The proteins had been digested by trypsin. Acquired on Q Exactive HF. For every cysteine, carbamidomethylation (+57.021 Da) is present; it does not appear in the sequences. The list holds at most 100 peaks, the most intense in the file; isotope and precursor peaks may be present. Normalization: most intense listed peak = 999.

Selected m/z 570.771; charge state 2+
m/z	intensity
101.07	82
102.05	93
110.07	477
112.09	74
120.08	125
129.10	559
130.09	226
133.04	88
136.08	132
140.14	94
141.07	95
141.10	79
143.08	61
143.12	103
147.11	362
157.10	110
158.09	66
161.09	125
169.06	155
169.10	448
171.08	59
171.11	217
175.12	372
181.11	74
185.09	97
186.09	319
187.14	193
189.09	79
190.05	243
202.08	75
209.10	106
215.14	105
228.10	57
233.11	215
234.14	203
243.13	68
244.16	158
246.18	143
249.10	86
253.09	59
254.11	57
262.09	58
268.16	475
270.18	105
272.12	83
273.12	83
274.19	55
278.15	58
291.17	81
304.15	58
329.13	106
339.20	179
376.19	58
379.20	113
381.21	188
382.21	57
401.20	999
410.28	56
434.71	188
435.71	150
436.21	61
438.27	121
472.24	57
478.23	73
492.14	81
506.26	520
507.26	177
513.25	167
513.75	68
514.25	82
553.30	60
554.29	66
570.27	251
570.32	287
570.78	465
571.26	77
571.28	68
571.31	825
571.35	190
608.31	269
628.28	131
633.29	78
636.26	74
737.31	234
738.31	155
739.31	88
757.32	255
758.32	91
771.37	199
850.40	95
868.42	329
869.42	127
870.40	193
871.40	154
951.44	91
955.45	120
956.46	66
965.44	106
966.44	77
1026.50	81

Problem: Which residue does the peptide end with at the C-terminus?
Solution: That is lysine (K).

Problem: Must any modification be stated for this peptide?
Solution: No, none.

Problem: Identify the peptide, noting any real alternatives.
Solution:
  ANSPYTQTMK, probability 99%

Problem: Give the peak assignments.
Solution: y_1-18 = 129.10 | y_1 = 147.11 | y_7 = 868.42 | b_2 = 186.09 | y_5 = 608.31 | y_1-17 = 130.09 | y_6 = 771.37 | y_7^2+ = 434.71 | b_2-17 = 169.06 | imm Y = 136.08 | y_7 13C = 869.42 | y_8 = 955.45 | y_3 = 379.20 | b_3 = 273.12 | imm Q = 101.07 | y_8^2+ = 478.23 | y_8 13C = 956.46 | a_2 = 158.09 | y_2 = 278.15
Further peaks fit a co-eluting peptide: LGVIEDHSNR [z=2] - b_2 = 171.11 | y_1 = 175.12 | b_3 = 270.18 | y_3 = 376.19 | y_4 = 513.25 | y_5 = 628.28 | y_6 = 757.32 | y_7 = 870.40 | y_9 = 1026.50